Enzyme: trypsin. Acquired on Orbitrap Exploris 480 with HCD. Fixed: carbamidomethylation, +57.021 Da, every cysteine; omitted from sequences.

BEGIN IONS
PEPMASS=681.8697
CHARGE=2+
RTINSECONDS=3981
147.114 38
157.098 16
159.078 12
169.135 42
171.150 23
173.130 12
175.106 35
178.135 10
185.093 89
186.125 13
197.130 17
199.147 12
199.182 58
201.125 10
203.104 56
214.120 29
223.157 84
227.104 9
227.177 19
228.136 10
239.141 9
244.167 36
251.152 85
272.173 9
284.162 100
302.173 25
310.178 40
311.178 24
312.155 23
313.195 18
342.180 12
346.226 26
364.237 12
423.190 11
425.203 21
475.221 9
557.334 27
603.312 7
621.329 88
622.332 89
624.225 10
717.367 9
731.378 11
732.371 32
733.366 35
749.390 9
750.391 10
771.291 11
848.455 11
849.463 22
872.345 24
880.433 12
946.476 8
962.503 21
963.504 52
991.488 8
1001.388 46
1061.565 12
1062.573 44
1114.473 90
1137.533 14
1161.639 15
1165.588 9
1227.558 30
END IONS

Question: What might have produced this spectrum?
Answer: {"TTVVNVQPVDYK": "99%"}

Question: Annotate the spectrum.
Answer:
ion	m/z
y1	147.114
a2	175.106
b2-H2O	185.093
b2	203.104
b3-H2O	284.162
b3	302.173
y2	310.178
int PVD	312.155
int NVQ	342.180
y3	425.203
int PVDY	475.221
y5-H2O	603.312
y5	621.329
y6-H2O	731.378
y6	749.390
y7	848.455
y8	962.503
y9	1061.565
Likely co-fragmented peptide: IIEQYCPEIAK [z=2] - b2 227.177, y5 557.334, y6 717.367, y7 880.433, y9 1137.533